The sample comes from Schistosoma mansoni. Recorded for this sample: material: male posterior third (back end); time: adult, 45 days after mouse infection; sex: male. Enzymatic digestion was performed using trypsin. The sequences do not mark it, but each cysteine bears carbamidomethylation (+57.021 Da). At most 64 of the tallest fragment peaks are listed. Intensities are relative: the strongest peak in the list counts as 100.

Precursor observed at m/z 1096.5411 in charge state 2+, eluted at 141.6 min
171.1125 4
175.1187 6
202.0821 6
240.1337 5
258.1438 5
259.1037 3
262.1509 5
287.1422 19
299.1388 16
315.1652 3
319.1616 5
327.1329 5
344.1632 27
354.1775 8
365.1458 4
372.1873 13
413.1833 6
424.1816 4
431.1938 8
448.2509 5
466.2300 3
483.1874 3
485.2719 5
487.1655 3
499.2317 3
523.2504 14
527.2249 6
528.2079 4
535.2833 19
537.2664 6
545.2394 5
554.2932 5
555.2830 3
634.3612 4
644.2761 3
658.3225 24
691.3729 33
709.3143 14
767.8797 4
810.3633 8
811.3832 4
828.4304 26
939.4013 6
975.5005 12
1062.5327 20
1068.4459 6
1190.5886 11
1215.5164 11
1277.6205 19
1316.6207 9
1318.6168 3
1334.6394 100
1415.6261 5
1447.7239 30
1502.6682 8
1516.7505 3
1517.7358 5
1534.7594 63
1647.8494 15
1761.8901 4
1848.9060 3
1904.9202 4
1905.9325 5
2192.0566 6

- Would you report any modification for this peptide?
  Yes, the peptide bears acetylation on the N-terminus.

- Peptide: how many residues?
  Residues: 21.

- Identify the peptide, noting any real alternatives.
  - [Acetyl]-MLGSNLSIGSQSFHGVSSVSR | very high

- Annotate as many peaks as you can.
  1334.6394 → y13
1534.7594 → y15
691.3729 → y7
1447.7239 → y14
344.1632 → b3
828.4304 → y8
658.3225 → b6
1062.5327 → y10
287.1422 → b2
535.2833 → y5
1277.6205 → y12
1647.8494 → y16
372.1873 → int LGSN
975.5005 → y9
1190.5886 → y11
431.1938 → b4
175.1187 → y1
527.2249 → b5-H2O
202.0821 → int SN
413.1833 → b4-H2O
240.1337 → int LGS-H2O
545.2394 → b5
1905.9325 → y19
258.1438 → int LGS
448.2509 → y4
1517.7358 → y15-NH3
262.1509 → y2
171.1125 → int LG
528.2079 → b5-NH3
1761.8901 → y17
767.8797 → y15²⁺
1516.7505 → y15-H2O
315.1652 → int SNL
259.1037 → int GSN
1848.9060 → y18

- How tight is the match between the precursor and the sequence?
  m/z (calc) = 1096.5419; error = -0.7 ppm.